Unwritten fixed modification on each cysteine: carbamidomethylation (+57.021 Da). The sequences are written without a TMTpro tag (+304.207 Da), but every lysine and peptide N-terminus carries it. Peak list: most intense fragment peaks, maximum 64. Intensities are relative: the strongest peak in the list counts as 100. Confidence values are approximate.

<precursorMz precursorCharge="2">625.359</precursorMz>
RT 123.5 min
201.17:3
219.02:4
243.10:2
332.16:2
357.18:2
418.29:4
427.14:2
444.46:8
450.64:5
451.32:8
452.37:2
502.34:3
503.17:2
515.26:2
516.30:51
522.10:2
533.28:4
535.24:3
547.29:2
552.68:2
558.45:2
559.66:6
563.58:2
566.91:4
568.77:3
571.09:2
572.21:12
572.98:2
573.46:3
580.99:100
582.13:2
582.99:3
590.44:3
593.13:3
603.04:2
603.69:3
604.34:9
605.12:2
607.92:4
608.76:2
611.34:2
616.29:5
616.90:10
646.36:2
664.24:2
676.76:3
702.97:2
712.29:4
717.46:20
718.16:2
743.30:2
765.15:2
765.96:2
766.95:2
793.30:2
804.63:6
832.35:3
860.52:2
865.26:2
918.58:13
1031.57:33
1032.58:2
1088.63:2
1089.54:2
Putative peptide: LWISNLEA
Estimated confidence: 0.99
PTMs: only the fixed ones
Molecular formula: C52[13C]7H93N11[15N]2O16
Monoisotopic mass: 1248.7039 Da
Matched intensity: 26%
Bond coverage: 6 of 7
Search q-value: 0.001
Measured neutral mass: 1248.703 Da
Interpreted peaks:
1031.57 b6
717.46 b3
918.58 b5
604.34 b2
804.63 b4
533.28 y5
418.29 b1
219.02 y2
201.17 y2-H2O
832.35 y7
1032.58 b6 isotope
332.16 y3

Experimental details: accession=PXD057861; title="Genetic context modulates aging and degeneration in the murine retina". The sample analysed here came from Mus musculus. Recorded for this sample: material: retina; mixed conditions: nine mouse strains at 4, 12 and 18 months, both sexes, plus pooled carrier channel. Protein cleavage by trypsin. The instrument in this experiment was Orbitrap Eclipse; ions were fragmented by CID. Expect fragment mass errors of up to 0.5 m/z.